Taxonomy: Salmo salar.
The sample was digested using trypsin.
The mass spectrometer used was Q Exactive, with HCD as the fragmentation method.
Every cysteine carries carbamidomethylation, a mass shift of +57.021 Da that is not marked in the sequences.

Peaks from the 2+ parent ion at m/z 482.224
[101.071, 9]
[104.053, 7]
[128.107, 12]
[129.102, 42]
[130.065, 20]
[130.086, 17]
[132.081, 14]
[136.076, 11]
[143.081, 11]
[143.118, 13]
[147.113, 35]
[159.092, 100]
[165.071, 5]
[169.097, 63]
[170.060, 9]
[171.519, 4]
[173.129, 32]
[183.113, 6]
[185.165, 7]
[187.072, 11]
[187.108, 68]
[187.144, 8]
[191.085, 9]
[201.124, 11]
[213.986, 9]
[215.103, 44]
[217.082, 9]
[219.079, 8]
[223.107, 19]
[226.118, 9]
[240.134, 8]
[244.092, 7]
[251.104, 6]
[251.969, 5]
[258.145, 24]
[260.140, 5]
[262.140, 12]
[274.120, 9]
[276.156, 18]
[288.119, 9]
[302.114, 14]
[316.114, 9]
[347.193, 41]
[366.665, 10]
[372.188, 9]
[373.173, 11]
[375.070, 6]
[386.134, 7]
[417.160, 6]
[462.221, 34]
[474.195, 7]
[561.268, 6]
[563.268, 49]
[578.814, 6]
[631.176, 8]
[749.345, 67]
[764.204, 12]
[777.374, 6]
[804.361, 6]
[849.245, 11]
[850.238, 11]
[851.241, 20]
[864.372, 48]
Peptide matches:
  VDWTDAEK, confident
PTMs: none; Explained intensity: 60%; Cleavages seen: 7 of 7; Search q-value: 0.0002; Precursor neutral mass: 962.433 Da; Residues whose order the peaks leave open: none
Assigned peaks: y1-H2O 129.102, y1-NH3 130.086, y1 147.113, immonium W 159.092, internal DA 187.072, a2 187.108, b2 215.103, internal TD 217.082, y2-H2O 258.145, internal DW-CO 274.120, y2 276.156, internal TDA 288.119, internal DW 302.114, internal DAE 316.114, y3 347.193, y6-NH3++ 366.665, internal TDAE 417.160, y4 462.221, internal WTDA 474.195, y5 563.268, y6 749.345, y7 864.372